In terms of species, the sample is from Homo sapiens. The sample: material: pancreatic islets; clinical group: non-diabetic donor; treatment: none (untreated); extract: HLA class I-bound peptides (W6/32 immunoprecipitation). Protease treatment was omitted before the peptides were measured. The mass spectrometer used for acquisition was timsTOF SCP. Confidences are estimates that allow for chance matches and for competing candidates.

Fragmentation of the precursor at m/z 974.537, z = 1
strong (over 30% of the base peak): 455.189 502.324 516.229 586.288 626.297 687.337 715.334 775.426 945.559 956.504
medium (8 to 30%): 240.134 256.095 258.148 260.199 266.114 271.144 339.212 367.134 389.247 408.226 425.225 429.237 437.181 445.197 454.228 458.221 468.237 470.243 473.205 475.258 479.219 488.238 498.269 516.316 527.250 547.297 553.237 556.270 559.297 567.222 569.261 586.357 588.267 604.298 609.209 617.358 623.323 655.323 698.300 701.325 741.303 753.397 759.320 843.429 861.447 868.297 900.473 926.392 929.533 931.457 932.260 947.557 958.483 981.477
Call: AQASDLEKI - strong
Monoisotopic mass: 973.5080 Da
Bond coverage: 7 of 8
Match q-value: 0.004
Protein: Transaldolase (TALDO1, P37837)
Taxon: Homo sapiens
Fragment annotation: 260.199 (y(2)), 389.247 (y(3)), 502.324 (y(4)), 617.358 (y(5)), 775.426 (y(7)), 271.144 (b(3)), 473.205 (b(5)), 586.288 (b(6)), 715.334 (b(7)), 843.429 (b(8)), 455.189 (b(5)-H2O), 569.261 (b(6)-NH3), 698.300 (b(7)-NH3), 687.337 (a(7)), 956.504 (parent-H2O), 445.197 (internal-SDLE)